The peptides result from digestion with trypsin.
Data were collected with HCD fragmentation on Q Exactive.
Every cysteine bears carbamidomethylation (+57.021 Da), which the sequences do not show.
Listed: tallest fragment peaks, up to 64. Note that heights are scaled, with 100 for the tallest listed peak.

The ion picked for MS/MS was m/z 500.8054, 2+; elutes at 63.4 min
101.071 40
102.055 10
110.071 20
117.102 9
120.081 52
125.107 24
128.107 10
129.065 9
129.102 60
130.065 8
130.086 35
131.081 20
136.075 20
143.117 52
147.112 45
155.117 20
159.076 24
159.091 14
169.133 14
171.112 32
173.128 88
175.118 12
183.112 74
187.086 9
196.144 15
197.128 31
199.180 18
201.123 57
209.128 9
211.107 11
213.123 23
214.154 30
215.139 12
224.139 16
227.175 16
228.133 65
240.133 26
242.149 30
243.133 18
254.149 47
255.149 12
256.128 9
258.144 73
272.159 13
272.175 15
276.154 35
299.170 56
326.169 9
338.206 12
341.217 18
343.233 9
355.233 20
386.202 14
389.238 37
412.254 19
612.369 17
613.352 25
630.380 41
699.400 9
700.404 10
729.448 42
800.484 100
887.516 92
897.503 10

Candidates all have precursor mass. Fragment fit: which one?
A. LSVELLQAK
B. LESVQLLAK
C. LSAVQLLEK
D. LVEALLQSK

Final answer: C, LSAVQLLEK.

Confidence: 99%
Explained peaks:
- 800.484: y7
- 887.516: y8
- 173.128: a2
- 183.112: b2-H2O
- 258.144: y2-H2O
- 228.133: internal-VQ
- 129.102: y1-H2O
- 201.123: b2
- 299.170: internal-AVQ
- 143.117: internal-AV-CO
- 254.149: b3-H2O
- 147.112: y1
- 729.448: y6
- 630.380: y5
- 101.071: imm(Q)
- 389.238: y3
- 130.086: y1-NH3
- 276.154: y2
- 171.112: internal-AV
- 214.154: internal-QL-CO
- 242.149: internal-QL
- 613.352: y5-NH3
- 159.076: internal-SA
- 355.233: internal-QLL
- 131.081: internal-SA-CO
- 412.254: internal-AVQL
- 341.217: internal-VQL
- 199.180: internal-LL-CO
- 243.133: internal-LE
- 612.369: b6
- 227.175: internal-LL
- 386.202: internal-SAVQ
- 272.159: b3
- 215.139: internal-LE-CO
- 102.055: imm(E)